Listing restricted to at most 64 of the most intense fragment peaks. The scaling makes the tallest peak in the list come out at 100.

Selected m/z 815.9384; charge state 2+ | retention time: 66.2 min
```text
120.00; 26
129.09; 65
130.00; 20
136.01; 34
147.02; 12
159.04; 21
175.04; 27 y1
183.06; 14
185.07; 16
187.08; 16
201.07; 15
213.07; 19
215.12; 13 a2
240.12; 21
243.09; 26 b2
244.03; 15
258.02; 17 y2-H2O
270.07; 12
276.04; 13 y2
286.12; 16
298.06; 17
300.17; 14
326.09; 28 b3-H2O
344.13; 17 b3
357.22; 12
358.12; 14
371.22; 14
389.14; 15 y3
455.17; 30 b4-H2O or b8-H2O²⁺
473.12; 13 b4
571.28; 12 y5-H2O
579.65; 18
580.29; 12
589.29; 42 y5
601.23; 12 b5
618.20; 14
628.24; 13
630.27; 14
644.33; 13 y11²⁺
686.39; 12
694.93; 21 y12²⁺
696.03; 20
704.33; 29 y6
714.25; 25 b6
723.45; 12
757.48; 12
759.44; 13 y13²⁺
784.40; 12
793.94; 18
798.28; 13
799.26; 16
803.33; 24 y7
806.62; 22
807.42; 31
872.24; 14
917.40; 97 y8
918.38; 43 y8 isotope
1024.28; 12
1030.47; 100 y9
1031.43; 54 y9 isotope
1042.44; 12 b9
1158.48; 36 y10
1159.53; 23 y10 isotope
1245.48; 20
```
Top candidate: (ac)-AETEKLNVDSIITR
Probability: 99%
Molecular formula: C69H119N19O26 | Calculated monoisotopic mass: 1629.8574 Da | Intensity explained: 53% | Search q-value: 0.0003 | Source protein: Serine/threonine-protein phosphatase (A0A913X2I6) | Location: 2-15 | Taxon: Exaiptasia diaphana | Neutral mass: 1629.862 Da

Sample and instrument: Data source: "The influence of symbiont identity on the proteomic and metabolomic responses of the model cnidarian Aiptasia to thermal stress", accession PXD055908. Origin (species): Exaiptasia diaphana. Conditions of this sample: material: host tissue fraction (symbionts removed). Proteolysis: trypsin. For these measurements the instrument was Orbitrap Fusion Lumos and fragmentation was done by HCD. Fragment m/z values are accurate only to about 0.5.